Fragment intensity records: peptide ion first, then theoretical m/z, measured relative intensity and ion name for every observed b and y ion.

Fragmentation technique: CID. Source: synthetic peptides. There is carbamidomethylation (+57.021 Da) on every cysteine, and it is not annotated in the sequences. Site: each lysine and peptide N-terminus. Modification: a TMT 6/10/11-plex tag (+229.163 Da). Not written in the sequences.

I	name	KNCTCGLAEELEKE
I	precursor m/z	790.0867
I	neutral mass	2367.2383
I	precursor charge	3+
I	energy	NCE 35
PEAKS
294.22 | 1% "b1++"; 351.24 | 4% "b2++"; 431.25 | 7% "b3++";
481.78 | 6% "b4++"; 505.32 | 36% "y2+"; 561.79 | 17% "b5++";
587.43 | 17% "b1+"; 590.30 | 51% "b6++"; 595.33 | 1% "y8++";
623.84 | 10% "y9++"; 634.36 | 39% "y3+"; 646.85 | 100% "b7++";
682.36 | 94% "b8++"; 701.47 | 10% "b2+"; 703.86 | 4% "y10++";
746.89 | 61% "b9++"; 747.45 | 89% "y4+"; 754.38 | 11% "y11++";
811.41 | 91% "b10++"; 861.50 | 1% "b3+"; 867.95 | 24% "b11++";
876.49 | 34% "y5+"; 932.47 | 50% "b12++"; 962.55 | 3% "b4+";
1005.53 | 36% "y6+"; 1076.57 | 43% "y7+"; 1111.10 | 4% "b13++";
1122.58 | 4% "b5+"; 1179.60 | 3% "b6+"; 1189.65 | 3% "y8+";
1246.67 | 10% "y9+"; 1292.69 | 7% "b7+"; 1363.72 | 3% "b8+";
1406.70 | 3% "y10+"; 1621.81 | 1% "b10+"
END

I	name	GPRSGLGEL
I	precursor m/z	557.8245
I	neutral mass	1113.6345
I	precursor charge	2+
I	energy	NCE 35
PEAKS
287.19 | 2% "b1+"; 342.70 | 2% "b5++"; 399.25 | 5% "b6++";
427.76 | 10% "b7++"; 492.28 | 100% "b8++"; 540.35 | 7% "b3+";
797.48 | 2% "b6+"; 828.46 | 7% "y8+"; 854.50 | 2% "b7+";
983.55 | 2% "b8+"
END

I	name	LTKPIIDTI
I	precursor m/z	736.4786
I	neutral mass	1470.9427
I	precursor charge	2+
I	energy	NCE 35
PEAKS
343.25 | 2% "b1+"; 444.30 | 1% "b2+"; 506.35 | 10% "b5++";
562.89 | 11% "b6++"; 620.41 | 100% "b7++"; 671.40 | 17% "y6+";
801.56 | 4% "b3+"; 1011.70 | 1% "b5+"; 1028.66 | 1% "y7+";
1129.70 | 4% "y8+"
END

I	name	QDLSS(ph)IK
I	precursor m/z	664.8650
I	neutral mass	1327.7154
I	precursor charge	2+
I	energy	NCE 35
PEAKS
358.23 | 16% "b1+"; 372.20 | 1% "y4++"; 376.28 | 72% "y1+";
428.74 | 2% "y5++"; 473.26 | 90% "b2+"; 486.25 | 5% "y6++";
489.36 | 95% "y2+"; 586.34 | 47% "b3+"; 656.36 | 100% "y3+";
673.37 | 15% "b4+"; 743.39 | 27% "y4+"; 840.37 | 5% "b5+";
856.47 | 45% "y5+"; 953.45 | 11% "b6+"; 971.50 | 24% "y6+"
END

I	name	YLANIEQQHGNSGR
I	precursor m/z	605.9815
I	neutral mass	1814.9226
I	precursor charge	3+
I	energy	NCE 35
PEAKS
314.15 | 23% "y6++"; 319.17 | 8% "y3+"; 393.23 | 8% "b1+";
433.22 | 31% "y4+"; 442.21 | 4% "y8++"; 490.24 | 100% "y5+";
506.32 | 23% "b2+"; 563.27 | 12% "y10++"; 577.35 | 35% "b3+";
620.29 | 4% "y11++"; 627.30 | 81% "y6+"; 655.81 | 12% "y12++";
663.85 | 19% "b9++"; 691.40 | 100% "b4+"; 692.36 | 46% "b10++";
712.36 | 8% "y13++"; 749.39 | 12% "b11++"; 755.35 | 42% "y7+";
804.48 | 50% "b5+"; 821.41 | 15% "b13++"; 883.41 | 23% "y8+";
933.52 | 46% "b6+"; 1012.46 | 12% "y9+"; 1061.58 | 12% "b7+";
1189.64 | 15% "b8+"
END

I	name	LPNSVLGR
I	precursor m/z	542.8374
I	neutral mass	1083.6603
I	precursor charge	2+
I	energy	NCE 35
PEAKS
175.12 | 4% "y1+"; 343.25 | 45% "b1+"; 345.22 | 2% "y3+";
371.71 | 1% "y7++"; 444.29 | 1% "y4+"; 531.32 | 3% "y5+";
554.35 | 2% "b3+"; 641.38 | 5% "b4+"; 645.37 | 1% "y6+";
740.45 | 17% "b5+"; 742.42 | 100% "y7+"; 853.53 | 11% "b6+";
910.56 | 9% "b7+"
END

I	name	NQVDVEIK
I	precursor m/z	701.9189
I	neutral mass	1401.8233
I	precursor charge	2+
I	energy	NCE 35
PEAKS
344.21 | 15% "b1+"; 359.24 | 3% "y4++"; 376.28 | 41% "y1+";
472.27 | 20% "b2+"; 489.36 | 46% "y2+"; 571.34 | 27% "b3+";
618.40 | 21% "y3+"; 686.37 | 100% "b4+"; 717.47 | 84% "y4+";
785.44 | 15% "b5+"; 832.50 | 39% "y5+"; 914.48 | 49% "b6+";
931.57 | 29% "y6+"; 1027.56 | 34% "b7+"; 1059.62 | 14% "y7+"
END

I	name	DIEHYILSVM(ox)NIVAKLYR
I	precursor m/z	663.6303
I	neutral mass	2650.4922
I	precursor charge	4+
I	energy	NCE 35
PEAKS
345.20 | 5% "b1+"; 362.70 | 56% "b4++"; 404.77 | 1% "y4++";
440.28 | 4% "y5++"; 444.23 | 59% "b5++"; 451.27 | 1% "y3+";
458.28 | 1% "b2+"; 489.82 | 6% "y6++"; 500.77 | 71% "b6++";
546.36 | 3% "y7++"; 551.33 | 4% "y12+++"; 557.31 | 39% "b7++";
587.32 | 24% "b3+"; 589.03 | 3% "y13+++"; 600.83 | 5% "b8++";
603.38 | 9% "y8++"; 643.38 | 11% "y14+++"; 650.36 | 9% "b9++";
676.90 | 20% "y9++"; 689.07 | 1% "y15+++"; 724.38 | 29% "b4+";
726.43 | 13% "y10++"; 734.42 | 4% "b15+++"; 769.95 | 78% "y11++";
772.11 | 4% "b16+++"; 780.90 | 4% "b11++"; 808.52 | 1% "y4+";
826.49 | 100% "y12++"; 837.44 | 4% "b12++"; 883.03 | 59% "y13++";
887.45 | 6% "b5+"; 964.57 | 18% "y14++"
END

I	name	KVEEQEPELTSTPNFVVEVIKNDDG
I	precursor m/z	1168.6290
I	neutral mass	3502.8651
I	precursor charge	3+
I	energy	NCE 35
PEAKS
343.75 | 1% "b2++"; 408.27 | 3% "b3++"; 472.79 | 8% "b4++";
536.82 | 9% "b5++"; 559.80 | 2% "y8++"; 587.43 | 16% "b1+";
601.35 | 42% "b6++"; 649.87 | 7% "b7++"; 686.50 | 9% "b2+";
714.39 | 51% "b8++"; 732.40 | 1% "y11++"; 770.93 | 50% "b9++";
777.39 | 38% "y5+"; 789.42 | 2% "y12++"; 815.54 | 16% "b3+";
821.46 | 30% "b10++"; 837.95 | 17% "y13++"; 864.97 | 20% "b11++";
888.47 | 12% "y14++"; 890.48 | 40% "y6+"; 915.50 | 42% "b12++";
931.99 | 3% "y15++"; 944.58 | 13% "b4+"; 964.02 | 4% "b13++";
982.51 | 4% "y16++"; 989.55 | 27% "y7+"; 1021.05 | 23% "b14++";
1039.05 | 10% "y17++"; 1072.64 | 23% "b5+"; 1094.58 | 61% "b15++";
1103.58 | 2% "y18++"; 1118.59 | 47% "y8+"; 1144.11 | 51% "b16++";
1152.10 | 8% "y19++"; 1193.65 | 10% "b17++"; 1201.68 | 71% "b6+";
1216.62 | 5% "y20++"; 1217.66 | 59% "y9+"; 1258.17 | 40% "b18++";
1280.65 | 2% "y21++"; 1298.74 | 7% "b7+"; 1307.70 | 28% "b19++";
1316.73 | 30% "y10+"; 1345.17 | 1% "y22++"; 1364.25 | 23% "b20++";
1409.70 | 1% "y23++"; 1427.78 | 13% "b8+"; 1463.79 | 10% "y11+";
1540.86 | 16% "b9+"; 1542.88 | 4% "b21++"; 1577.84 | 4% "y12+";
1599.90 | 8% "b22++"; 1641.91 | 12% "b10+"; 1657.41 | 9% "b23++";
1674.89 | 100% "y13+"; 1728.94 | 5% "b11+"; 1775.94 | 11% "y14+";
1829.99 | 24% "b12+"; 1862.97 | 11% "y15+"; 1964.02 | 8% "y16+"
END